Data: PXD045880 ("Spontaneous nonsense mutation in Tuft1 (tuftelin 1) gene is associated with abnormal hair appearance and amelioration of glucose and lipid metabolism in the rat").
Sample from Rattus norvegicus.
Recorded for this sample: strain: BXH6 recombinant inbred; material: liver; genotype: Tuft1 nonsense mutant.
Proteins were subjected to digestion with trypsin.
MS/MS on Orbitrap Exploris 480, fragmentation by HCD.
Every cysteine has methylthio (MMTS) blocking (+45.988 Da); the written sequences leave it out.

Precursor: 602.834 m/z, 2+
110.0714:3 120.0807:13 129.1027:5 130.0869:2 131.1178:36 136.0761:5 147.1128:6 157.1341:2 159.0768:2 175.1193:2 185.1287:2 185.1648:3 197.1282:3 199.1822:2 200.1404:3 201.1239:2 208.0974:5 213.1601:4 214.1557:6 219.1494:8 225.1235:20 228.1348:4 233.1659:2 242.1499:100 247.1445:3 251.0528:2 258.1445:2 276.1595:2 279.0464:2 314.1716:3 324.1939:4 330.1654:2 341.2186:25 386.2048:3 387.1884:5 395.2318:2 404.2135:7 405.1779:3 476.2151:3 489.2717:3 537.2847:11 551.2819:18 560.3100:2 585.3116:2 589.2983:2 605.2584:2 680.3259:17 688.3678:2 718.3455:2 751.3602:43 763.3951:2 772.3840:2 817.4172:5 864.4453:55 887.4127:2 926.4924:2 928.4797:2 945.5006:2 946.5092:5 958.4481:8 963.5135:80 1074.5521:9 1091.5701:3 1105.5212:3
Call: LQVLAEFQEK, probability 99%
Formula: C55H89N13O17
Backbone bonds with an ion: 8 of 9
Precursor neutral mass: 1203.653 Da
Order not fixed by the main ion series: Q8-E9
Marked peaks:
y(1) 147.1128
y(3) 404.2135
y(4) 551.2819
y(5) 680.3259
y(6) 751.3602
y(7) 864.4453
y(8) 963.5135
y(9) 1091.5701
b(2) 242.1499
b(3) 341.2186
y(1)-18 129.1027
y(1)-17 130.0869
y(2)-18 258.1445
y(3)-18 386.2048
y(3)-17 387.1884
y(8)-18 945.5006
y(9)-17 1074.5521
y(9)-18^2 537.2847
b(2)-17 225.1235
b(3)-17 324.1939
a(2) 214.1557
int LA-28 157.1341
int LA 185.1287
int VL-28 185.1648
int QV-28 200.1404
int VL 213.1601
int QV 228.1348
int LAE 314.1716
int EFQ 405.1779
int AEFQ 476.2151
F immonium 120.0807